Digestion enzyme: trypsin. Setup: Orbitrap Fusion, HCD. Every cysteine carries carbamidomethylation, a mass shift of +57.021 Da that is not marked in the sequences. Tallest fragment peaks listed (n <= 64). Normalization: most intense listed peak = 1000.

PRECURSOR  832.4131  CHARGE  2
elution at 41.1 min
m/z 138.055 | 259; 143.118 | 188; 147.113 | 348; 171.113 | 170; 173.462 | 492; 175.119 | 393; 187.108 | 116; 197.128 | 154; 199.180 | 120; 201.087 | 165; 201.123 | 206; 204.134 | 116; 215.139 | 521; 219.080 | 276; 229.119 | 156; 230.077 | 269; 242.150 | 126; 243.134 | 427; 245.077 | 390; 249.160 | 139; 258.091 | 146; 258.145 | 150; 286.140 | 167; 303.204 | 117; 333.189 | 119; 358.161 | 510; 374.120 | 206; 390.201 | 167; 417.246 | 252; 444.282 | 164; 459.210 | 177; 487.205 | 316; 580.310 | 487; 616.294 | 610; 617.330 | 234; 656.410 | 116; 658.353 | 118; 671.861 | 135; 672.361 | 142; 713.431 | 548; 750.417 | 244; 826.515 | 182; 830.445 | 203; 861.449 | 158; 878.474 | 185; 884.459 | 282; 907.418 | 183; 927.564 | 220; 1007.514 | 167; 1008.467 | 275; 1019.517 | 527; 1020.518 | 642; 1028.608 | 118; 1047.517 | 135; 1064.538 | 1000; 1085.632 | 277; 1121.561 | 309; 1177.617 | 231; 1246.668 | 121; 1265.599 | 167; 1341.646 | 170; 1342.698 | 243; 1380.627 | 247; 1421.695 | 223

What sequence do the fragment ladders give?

Charge 2+ and m/z 832.4131 put the neutral mass of the precursor at 1662.812 Da.

Start at 19.018 (water plus a proton) and follow the y series from the C-terminus:
y1 147.113: +128.095 = K
y(n) 303.204: +156.091 = a gap (could be R, or G + V, in either order)
y(n) 417.246: +114.042 = N
y(n) 580.310: +163.064 = Y
y(n) 750.417: +170.107 = a gap (could be A + V, or G + L/I, in either order)
y(n) 878.474: +128.057 = Q
y(n) 1007.514: +129.040 = E
y(n) 1064.538: +57.024 = G
y(n) 1177.617: +113.079 = L/I
y(n) 1421.695: +244.078 = a gap (could be D + E, or M(+15.99) + P, in either order)
From the final y ion to the full peptide (MH+): 242.12 = a gap (could be E + L/I, or K + N, in either order)

Reading the b ions from the N-terminus, with a proton (1.007) as the start:
b2 243.134: +242.127 = a gap (could be E + L/I, or K + N, in either order)
b3 358.161: +115.027 = D
b4 487.205: +129.044 = E

These singly charged ions give only part of the sequence: <gap 242.127>DELGEQ<gap 170.107>YN<gap 156.091>K. Read L as L or I.

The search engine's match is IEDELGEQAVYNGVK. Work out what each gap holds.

The gap of 242.127 is IE, calculated 242.127.
The gap of 170.107 is AV, calculated 170.106.
The gap of 156.091 is GV, calculated 156.090.
The peptide's calculated mass is 1662.810 Da.

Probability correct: 98%
Identified fragments: 1064.538 -> y10; 215.139 -> a2; 358.161 -> b3; 580.310 -> y5; 243.134 -> b2; 147.113 -> y1; 487.205 -> b4; 417.246 -> y4; 750.417 -> y7; 1177.617 -> y11; 1421.695 -> y13; 374.120 -> int. EDE; 878.474 -> y8; 459.210 -> a4; 1007.514 -> y9; 861.449 -> y8-NH3; 1047.517 -> y10-NH3; 303.204 -> y3